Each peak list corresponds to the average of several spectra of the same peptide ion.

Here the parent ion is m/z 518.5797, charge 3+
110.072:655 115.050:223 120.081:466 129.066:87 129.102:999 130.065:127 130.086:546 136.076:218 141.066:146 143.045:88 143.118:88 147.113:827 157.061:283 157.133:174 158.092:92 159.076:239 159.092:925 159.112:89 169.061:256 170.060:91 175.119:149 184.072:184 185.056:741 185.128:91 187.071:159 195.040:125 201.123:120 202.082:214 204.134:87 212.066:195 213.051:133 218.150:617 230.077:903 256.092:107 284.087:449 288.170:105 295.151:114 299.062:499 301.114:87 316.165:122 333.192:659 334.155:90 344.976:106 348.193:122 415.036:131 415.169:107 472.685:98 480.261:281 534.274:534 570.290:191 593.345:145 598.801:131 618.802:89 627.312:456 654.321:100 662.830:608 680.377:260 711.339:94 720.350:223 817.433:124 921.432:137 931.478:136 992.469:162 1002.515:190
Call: NN[+0.9840]AGGHANHSLFWK, probability 75%; N[+0.9840]NAGGHANHSLFWK, probability 25%
The doubt is over which residue is modified.
Protein: Superoxide dismutase [Mn] (sodA, P00448); Protein's organism: Escherichia coli
Annotated peaks (best match):
| m/z | ion |
|---|---|
| 147.113 | y1 |
| 333.192 | y2 |
| 480.261 | y3 |
| 593.345 | y4 |
| 680.377 | y5 |
| 817.433 | y6 |
| 931.478 | y7 |
| 1002.515 | y8 |
| 570.290 | y9^2+ |
| 598.801 | y10^2+ |
| 627.312 | y11^2+ |
| 662.830 | y12^2+ |
| 720.350 | y13^2+ |
| 230.077 | b2 |
| 301.114 | b3 |
| 129.102 | y1-18 |
| 130.086 | y1-17 |
| 316.165 | y2-17 |
| 618.802 | y11-17^2+ |
| 654.321 | y12-17^2+ |
| 711.339 | y13-18^2+ |
| 212.066 | b2-18 |
| 213.051 | b2-17 |
| 284.087 | b3-17 |
| 472.685 | b10-17^2+ |
| 202.082 | a2 |
| 115.050 | int(GG) |
| 129.066 | int(AG) |
| 159.076 | int(N[+0.9840]A-28) |
| 187.071 | int(N[+0.9840]A) |
| 201.123 | int(SL) |
| 334.155 | int(FW) |
| 348.193 | int(SLF) |
| 534.274 | int(SLFW) |
| 110.072 | immonium H |
| 120.081 | immonium F |
| 159.092 | immonium W |

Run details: In terms of species, the sample is from Escherichia coli. Fragmentation technique: HCD.